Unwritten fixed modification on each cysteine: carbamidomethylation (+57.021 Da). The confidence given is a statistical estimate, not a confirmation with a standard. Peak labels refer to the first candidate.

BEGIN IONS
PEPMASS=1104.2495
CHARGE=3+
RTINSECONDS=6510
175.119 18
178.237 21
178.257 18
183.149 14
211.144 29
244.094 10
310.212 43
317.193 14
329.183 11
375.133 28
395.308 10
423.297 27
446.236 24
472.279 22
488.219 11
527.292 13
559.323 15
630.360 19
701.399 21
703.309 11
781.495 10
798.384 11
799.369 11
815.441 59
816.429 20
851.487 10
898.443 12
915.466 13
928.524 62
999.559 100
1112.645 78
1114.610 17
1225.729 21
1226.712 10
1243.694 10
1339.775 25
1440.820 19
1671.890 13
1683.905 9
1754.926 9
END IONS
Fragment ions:
175.12: y1
317.19: y3
446.24: y4
559.32: y5
630.36: y6
701.40: y7
815.44: y8
928.52: y9
999.56: y10
1112.65: y11
1225.73: y12
1339.78: y13
1440.82: y14
1683.91: y16
1754.93: y17
375.13: b3
488.22: b4
703.31: b6
915.47: b8
798.38: b7-H2O
799.37: b7-NH3
898.44: b8-NH3
244.09: int. DQ
329.18: int. INT
ID: MDQINTLVQAVTEIADQTNLLALNAAIEAAR
Probability: 0.99
Modifications: none | Monoisotopic mass: 3309.7239 Da | Mass error: +0.8 ppm | Residues whose order the peaks leave open: M1-Q3, N5-T6, L7-V8, Q9-I14, D16-Q17

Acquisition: Taxonomy: Moorella thermoacetica ATCC 39073. Experimental condition: strain: ATCC 39073. Cleaved with trypsin. Instrument used: Orbitrap Fusion Lumos. Fragmentation used: HCD.